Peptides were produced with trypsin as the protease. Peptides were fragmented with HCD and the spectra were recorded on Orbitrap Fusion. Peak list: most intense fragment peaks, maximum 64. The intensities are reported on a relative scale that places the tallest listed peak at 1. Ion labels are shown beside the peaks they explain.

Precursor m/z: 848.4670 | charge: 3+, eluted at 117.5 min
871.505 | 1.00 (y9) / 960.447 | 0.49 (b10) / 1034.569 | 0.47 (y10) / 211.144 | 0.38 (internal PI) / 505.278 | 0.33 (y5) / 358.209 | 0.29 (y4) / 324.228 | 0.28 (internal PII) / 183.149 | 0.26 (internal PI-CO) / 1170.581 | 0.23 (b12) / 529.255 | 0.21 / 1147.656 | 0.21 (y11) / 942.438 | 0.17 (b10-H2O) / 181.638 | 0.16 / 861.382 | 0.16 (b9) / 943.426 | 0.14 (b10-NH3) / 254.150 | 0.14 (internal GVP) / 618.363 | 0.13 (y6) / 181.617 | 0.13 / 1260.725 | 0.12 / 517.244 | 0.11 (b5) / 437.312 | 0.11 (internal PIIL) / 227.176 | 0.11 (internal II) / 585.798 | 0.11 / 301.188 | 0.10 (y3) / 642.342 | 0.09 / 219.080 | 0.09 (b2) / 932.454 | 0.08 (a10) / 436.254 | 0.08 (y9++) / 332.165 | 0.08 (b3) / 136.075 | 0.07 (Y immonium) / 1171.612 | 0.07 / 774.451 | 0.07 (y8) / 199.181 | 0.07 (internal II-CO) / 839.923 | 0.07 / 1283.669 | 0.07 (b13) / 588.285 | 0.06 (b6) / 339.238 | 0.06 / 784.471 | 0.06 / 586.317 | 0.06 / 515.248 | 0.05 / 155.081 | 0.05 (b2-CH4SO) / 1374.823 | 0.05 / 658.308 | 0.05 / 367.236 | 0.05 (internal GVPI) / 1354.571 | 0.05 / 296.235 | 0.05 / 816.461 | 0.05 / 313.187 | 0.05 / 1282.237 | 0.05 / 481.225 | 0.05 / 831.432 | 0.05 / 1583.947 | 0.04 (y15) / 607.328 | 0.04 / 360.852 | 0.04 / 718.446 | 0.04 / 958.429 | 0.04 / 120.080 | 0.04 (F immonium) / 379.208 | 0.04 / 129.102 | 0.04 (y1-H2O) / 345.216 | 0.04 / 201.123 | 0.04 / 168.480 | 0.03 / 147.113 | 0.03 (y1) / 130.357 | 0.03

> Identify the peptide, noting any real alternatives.
* M[Oxidation]ALNAASEGVPIILLYPGVIFGPGK | 99%

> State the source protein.
RNA helicase (AXX17_At4g38160, A0A178US90), residues 713 to 737; number of other genes with the same peptide: 3.

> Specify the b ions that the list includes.
b2, b3, b5, b6, b9, b10, b12 and b13.